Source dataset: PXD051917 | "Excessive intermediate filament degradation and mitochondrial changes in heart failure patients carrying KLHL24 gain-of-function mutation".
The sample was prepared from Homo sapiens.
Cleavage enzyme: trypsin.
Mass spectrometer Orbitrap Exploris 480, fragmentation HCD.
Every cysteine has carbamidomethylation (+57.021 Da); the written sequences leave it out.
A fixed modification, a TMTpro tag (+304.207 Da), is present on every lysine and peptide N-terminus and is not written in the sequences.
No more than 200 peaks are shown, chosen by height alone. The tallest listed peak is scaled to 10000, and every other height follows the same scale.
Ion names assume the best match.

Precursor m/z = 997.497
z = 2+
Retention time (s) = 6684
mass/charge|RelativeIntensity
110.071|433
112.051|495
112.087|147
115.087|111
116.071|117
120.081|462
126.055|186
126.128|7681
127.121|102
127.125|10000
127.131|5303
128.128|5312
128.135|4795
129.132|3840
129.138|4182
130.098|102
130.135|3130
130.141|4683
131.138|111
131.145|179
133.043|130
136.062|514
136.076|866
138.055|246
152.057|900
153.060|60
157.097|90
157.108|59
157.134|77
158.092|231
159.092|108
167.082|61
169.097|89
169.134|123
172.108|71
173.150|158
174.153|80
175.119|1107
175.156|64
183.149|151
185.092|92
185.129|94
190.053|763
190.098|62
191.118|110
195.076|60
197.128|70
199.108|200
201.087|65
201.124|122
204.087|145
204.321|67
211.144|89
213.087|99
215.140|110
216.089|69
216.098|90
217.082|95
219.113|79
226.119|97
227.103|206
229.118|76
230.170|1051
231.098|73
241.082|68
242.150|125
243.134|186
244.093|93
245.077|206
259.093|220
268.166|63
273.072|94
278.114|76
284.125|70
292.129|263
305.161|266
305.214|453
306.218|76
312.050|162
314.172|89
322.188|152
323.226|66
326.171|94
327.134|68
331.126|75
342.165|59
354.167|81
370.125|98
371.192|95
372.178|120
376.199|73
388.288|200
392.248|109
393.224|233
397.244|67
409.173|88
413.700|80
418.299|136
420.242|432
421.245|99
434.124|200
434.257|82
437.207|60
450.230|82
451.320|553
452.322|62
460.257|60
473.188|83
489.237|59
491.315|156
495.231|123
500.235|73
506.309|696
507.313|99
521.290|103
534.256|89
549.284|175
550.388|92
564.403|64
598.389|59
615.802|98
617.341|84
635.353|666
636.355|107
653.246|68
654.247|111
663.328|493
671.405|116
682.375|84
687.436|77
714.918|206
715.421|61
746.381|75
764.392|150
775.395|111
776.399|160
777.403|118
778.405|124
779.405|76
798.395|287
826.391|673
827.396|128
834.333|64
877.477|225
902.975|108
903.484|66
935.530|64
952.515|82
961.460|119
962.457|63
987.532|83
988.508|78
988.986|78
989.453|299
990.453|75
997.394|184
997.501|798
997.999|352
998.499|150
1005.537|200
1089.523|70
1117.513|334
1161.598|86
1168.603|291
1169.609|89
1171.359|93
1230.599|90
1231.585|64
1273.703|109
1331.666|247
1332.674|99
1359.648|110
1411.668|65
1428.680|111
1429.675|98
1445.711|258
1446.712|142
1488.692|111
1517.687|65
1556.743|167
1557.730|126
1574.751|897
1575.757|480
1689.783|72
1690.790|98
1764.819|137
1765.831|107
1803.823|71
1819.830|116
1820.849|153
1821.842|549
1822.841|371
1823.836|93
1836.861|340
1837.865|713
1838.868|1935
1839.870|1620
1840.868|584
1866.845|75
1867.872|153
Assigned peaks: 112.087 [imm R-NH3]; 120.081 [imm F]; 126.128 [tag reporter]; 127.121 [tag reporter]; 127.125 [tag reporter]; 127.131 [tag reporter]; 128.128 [tag reporter]; 128.135 [tag reporter]; 129.132 [tag reporter]; 129.138 [tag reporter]; 130.135 [tag reporter]; 130.141 [tag reporter]; 131.138 [tag reporter]; 131.145 [tag reporter]; 136.076 [imm Y]; 157.108 [y1-H2O]; 158.092 [y1-NH3]; 175.119 [y1]; 305.161 [y2-NH3]; 305.214 [whole tag]; 306.218 [whole tag isotope]; 314.172 [internal ELA]; 322.188 [y2]; 354.167 [internal LEE-H2O]; 371.192 [internal QLE]; 372.178 [internal LEE]; 376.199 [y3-NH3]; 392.248 [a1]; 393.224 [y3]; 420.242 [b1]; 421.245 [b1 isotope]; 500.235 [internal QLEE]; 506.309 [y4]; 507.313 [y4 isotope]; 521.290 [a2]; 534.256 [internal YQLE]; 549.284 [b2]; 617.341 [y5-H2O]; 635.353 [y5]; 636.355 [y5 isotope]; 663.328 [b3]; 746.381 [y6-H2O]; 764.392 [y6]; 798.395 [a4]; 826.391 [b4]; 827.396 [b4 isotope]; 877.477 [y7]; 961.460 [a5]; 962.457 [a5 isotope]; 987.532 [y8-H2O]; 988.986 [precursor-NH3^2+]; 989.453 [b5]; 990.453 [b5 isotope]; 997.501 [precursor^2+]; 997.999 [precursor^2+ isotope]; 998.499 [precursor^2+ 2nd isotope]; 1005.537 [y8]; 1089.523 [a6]; 1117.513 [b6]; 1168.603 [y9]; 1169.609 [y9 isotope]; 1230.599 [b7]; 1331.666 [y10]; 1332.674 [y10 isotope]; 1359.648 [b8]; 1428.680 [y11-NH3]; 1429.675 [y11-NH3 isotope]; 1445.711 [y11]; 1446.712 [y11 isotope]; 1488.692 [b9]; 1556.743 [y12-H2O]; 1574.751 [y12]; 1575.757 [y12 isotope]
Leading candidate: DENYYQLEELAFR
Assignment confidence: confident
Alternatives: none
Modified residues: only the fixed ones; Cleavages seen: 12 of 12; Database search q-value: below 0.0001; From protein: Microtubule-actin cross-linking factor 1, isoforms 1/2/3/4/5 (MACF1, Q9UPN3); Protein positions: 496-508